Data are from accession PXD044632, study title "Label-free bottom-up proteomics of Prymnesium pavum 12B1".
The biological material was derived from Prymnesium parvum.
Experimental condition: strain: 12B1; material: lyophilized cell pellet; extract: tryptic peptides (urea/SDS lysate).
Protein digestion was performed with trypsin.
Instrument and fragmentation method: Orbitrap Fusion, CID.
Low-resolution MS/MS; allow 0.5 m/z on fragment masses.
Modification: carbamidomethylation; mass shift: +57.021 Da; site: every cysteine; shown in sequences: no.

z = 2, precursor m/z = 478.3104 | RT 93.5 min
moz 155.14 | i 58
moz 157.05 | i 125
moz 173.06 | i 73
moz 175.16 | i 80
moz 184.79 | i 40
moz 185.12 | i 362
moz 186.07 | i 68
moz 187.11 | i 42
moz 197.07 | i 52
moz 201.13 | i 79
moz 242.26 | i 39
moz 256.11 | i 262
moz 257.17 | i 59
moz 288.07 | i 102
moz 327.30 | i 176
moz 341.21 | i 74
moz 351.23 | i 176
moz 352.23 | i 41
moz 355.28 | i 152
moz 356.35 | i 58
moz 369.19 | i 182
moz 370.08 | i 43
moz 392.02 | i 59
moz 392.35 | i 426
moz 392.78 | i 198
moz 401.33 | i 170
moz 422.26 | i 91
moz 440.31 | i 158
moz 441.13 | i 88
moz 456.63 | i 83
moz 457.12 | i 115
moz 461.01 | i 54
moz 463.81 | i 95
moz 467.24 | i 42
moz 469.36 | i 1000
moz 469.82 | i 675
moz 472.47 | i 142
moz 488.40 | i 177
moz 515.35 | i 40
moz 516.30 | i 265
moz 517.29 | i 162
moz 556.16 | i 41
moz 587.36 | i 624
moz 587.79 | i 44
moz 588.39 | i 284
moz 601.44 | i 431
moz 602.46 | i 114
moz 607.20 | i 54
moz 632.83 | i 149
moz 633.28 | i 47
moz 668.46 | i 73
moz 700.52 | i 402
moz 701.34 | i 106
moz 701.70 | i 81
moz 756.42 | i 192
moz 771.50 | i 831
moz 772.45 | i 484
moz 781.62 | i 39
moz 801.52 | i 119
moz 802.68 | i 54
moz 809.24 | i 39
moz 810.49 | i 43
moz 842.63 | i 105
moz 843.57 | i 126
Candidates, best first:
* IAAVIDLLK 0.98
Modified residues: none | Molecular formula: C45H82N10O12 | Cleavages seen: 5 of 8 | Observed mass: 954.606 Da | Order not shown by the fragments: D6-K9
Marked peaks: b2 (185.12); y2-H2O (242.26); b3 (256.11); a4 (327.30); b4 (355.28); prec-H2O++ (469.36); y4 (488.40); y5 (601.44); y5 isotope (602.46); a7 (668.46); y6 (700.52); y6 isotope (701.34); y7 (771.50); y7 isotope (772.45); a8 (781.62); y8 (842.63)